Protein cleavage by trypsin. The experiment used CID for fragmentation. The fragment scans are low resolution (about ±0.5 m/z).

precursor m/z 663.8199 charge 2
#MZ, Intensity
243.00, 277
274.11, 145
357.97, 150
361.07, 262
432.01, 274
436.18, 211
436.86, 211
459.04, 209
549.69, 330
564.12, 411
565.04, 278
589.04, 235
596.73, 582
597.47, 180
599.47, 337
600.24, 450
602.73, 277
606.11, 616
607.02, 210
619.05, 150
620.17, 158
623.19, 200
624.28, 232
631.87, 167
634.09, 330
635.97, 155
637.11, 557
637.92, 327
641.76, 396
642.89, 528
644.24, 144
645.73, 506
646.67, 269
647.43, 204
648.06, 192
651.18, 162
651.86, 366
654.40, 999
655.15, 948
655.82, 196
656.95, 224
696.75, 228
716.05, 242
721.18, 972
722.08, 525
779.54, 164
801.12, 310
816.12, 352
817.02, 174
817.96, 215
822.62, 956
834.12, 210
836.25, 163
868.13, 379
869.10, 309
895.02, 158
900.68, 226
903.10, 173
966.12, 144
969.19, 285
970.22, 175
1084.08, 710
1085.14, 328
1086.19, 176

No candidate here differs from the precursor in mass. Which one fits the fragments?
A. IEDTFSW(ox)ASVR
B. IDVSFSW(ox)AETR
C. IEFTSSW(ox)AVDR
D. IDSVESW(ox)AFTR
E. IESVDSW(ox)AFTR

A, i.e. IEDTFSW(ox)ASVR. The number of matched b and y ions is 14 for A, 2 for B, 4 for C, 3 for D and 4 for E.

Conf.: 90%
Fragment assignments:
ion	m/z
y2	274.11
y3	361.07
y4	432.01
y5	634.09
y6	721.18
y7	868.13
y8	969.19
y9	1084.08
b2	243.00
b3	357.97
b4	459.04
b5	606.11
b7	895.02
b8	966.12
precursor-H2O 2+	654.40
b5 isotope	607.02
y6 isotope	722.08
y8 isotope	970.22
y9 isotope	1085.14